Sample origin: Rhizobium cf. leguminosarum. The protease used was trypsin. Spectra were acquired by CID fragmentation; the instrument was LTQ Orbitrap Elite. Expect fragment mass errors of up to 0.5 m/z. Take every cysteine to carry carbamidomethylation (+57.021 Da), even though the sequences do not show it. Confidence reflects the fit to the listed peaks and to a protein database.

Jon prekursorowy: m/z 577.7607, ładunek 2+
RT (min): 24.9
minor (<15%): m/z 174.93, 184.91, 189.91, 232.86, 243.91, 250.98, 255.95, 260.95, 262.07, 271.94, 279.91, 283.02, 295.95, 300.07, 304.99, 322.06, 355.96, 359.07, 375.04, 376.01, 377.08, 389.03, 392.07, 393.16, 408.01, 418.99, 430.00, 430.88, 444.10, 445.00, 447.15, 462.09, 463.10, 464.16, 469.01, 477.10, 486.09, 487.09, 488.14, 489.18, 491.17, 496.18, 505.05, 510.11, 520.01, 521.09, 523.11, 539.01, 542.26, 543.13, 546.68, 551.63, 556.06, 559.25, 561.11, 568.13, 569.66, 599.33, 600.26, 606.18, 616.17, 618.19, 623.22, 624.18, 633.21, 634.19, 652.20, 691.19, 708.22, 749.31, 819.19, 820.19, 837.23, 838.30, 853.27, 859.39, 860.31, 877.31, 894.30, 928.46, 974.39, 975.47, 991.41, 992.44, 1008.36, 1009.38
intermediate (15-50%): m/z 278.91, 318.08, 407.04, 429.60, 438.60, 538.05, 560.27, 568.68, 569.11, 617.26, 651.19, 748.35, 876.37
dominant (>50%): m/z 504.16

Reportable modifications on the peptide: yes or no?
The answer is no.

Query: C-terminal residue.
K (lysine).

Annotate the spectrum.
mz,ion
318.08,y3 +GNK
447.15,y4 +E
504.16,y5 +G
617.26,y6 +I
748.35,y7 +M
876.37,y8 +Q
438.60,y8 2+
991.41,y9 +D
278.91,b2 +YD
407.04,b3 +Q
538.05,b4 +M
651.19,b5 +I
708.22,b6 +G
837.23,b7 +E
894.30,b8 +G
1008.36,b9 +N
486.09,y5-H2O
600.26,y6-NH3
859.39,y8-NH3
429.60,y8-H2O 2+
389.03,b3-H2O
520.01,b4-H2O
633.21,b5-H2O
819.19,b7-H2O
820.19,b7-NH3
250.98,a2
510.11,a4
623.22,a5
487.09,y5-NH3 or y9-H2O 2+
569.11,p-H2O 2+
408.01,b3 isotope
505.05,y5 isotope
539.01,b4 isotope
618.19,y6 isotope
652.20,b5 isotope
749.31,y7 isotope
838.30,b7 isotope
860.31,y8-NH3 isotope
877.31,y8 isotope
992.44,y9 isotope

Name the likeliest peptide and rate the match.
{"YDQMIGEGNK": "very strong"}